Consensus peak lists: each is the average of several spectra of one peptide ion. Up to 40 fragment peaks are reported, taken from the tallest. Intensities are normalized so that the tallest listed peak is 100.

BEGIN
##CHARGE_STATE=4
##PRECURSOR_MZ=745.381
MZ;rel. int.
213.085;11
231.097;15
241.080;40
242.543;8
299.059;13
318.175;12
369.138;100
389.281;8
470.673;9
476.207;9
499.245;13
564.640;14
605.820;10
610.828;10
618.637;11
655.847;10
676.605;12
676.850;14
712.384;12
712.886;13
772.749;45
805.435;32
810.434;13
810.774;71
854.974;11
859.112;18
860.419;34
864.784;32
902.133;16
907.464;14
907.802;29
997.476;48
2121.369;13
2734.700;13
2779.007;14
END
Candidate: EEQYNSTYRVVSVLTVLHQDWLNGK
Estimated probability: 90%
Formula: C133H204N36O42; Theoretical neutral mass: 2977.4934 Da; Bonds covered: 10 of 24
Fragment annotation: a2 (231.10), b2-H2O (241.08), y3 (318.18), b3-H2O (369.14), y8++ (499.25), y11++ (655.85), y12++ (712.38), y12++ M+1 (712.89), y14++ (805.44), y21+++ (810.43), y15++ (854.97), y7 (860.42), y22+++ (864.78), y23+++ (907.46), y23+++ M+1 (907.80), y8 (997.48)

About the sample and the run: Fragmentation by HCD.